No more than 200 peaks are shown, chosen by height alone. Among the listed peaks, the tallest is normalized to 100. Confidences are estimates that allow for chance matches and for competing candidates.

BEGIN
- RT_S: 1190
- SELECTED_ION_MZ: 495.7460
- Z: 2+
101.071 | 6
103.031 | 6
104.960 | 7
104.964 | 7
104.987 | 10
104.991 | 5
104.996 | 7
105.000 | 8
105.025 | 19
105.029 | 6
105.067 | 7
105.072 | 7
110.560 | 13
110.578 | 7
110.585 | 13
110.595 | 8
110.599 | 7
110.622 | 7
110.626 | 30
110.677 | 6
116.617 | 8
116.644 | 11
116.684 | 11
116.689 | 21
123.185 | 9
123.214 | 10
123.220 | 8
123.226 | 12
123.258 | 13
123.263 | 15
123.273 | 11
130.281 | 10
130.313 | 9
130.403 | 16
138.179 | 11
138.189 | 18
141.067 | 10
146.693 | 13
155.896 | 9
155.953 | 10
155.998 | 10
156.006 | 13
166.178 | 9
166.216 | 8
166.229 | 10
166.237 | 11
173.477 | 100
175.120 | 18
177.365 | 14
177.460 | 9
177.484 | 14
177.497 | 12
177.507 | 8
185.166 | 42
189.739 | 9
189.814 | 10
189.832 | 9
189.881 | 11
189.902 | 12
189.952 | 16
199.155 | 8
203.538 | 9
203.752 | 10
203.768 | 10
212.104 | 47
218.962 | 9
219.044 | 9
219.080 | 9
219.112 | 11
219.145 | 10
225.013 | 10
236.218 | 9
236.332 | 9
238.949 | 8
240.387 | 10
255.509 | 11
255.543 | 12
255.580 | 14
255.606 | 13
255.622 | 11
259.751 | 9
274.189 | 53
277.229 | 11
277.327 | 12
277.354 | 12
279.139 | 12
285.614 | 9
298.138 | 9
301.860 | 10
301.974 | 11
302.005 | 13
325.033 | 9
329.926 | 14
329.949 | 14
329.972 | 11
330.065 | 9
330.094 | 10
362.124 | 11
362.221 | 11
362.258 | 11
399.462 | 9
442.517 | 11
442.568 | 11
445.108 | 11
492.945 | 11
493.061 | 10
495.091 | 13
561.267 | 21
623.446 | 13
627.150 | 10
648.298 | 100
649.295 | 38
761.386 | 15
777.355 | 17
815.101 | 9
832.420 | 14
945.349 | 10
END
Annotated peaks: 648.298 [y6], 274.189 [y2], 212.104 [b3-H2O], 561.267 [y5], 175.120 [y1], 761.386 [y7], 832.420 [y8], 141.067 [b2-H2O]
Putative IDs:
- GTALSGDDVR - 0.99
Modifications: none; Chemical formula: C39H67N13O17; Monoisotopic mass: 989.4778 Da; Precursor error: -0.3 ppm; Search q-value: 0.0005; Protein match: DNA gyrase subunit B (gyrB, Q72G57); Species: Nitratidesulfovibrio vulgaris; Measured neutral mass: 989.477 Da; Residues whose order the peaks leave open: G1-T2, G6-D8

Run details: The sample was prepared from Nitratidesulfovibrio vulgaris str. Hildenborough. The digestion used trypsin. Recorded with HCD fragmentation (instrument: Orbitrap Fusion).